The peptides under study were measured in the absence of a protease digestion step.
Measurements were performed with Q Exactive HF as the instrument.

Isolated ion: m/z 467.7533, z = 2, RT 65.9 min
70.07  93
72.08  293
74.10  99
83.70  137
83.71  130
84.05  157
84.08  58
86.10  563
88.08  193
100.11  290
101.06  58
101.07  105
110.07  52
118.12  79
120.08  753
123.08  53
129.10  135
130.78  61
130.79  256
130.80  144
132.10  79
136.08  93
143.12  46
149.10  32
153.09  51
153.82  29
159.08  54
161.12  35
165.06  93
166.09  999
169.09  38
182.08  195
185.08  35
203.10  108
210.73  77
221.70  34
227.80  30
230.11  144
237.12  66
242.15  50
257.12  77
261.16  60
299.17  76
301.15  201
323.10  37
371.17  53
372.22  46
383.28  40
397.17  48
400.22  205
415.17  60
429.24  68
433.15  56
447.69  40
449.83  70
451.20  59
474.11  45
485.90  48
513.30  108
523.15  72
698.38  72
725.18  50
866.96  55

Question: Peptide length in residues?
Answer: It has 9 residues.

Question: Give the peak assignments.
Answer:
166.09,y1+ +F
237.12,y2+ +A
230.11,b2+ +TQ
301.15,b3+ +A
400.22,b4+ +V
513.30,b5+ +I
698.38,b7+ +QG
242.15,IQ internal
257.12,QGA internal
299.17,QAV internal
72.08,Imm-V
84.05,Imm-Q-NH3
86.10,Imm-L/I
101.07,Imm-Q
120.08,Imm-F

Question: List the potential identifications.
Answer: TQAVIQGAF, 99%

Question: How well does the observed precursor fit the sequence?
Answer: The calculated m/z is 467.7533, so the error is +0.1 ppm.

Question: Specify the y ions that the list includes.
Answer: y1 and y2.

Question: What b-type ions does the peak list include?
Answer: b2, b3, b4, b5 and b7.

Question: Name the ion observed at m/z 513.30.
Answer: What appears at m/z 513.30 is b5+, namely the first 5 residues (TQAVI), charge 1+.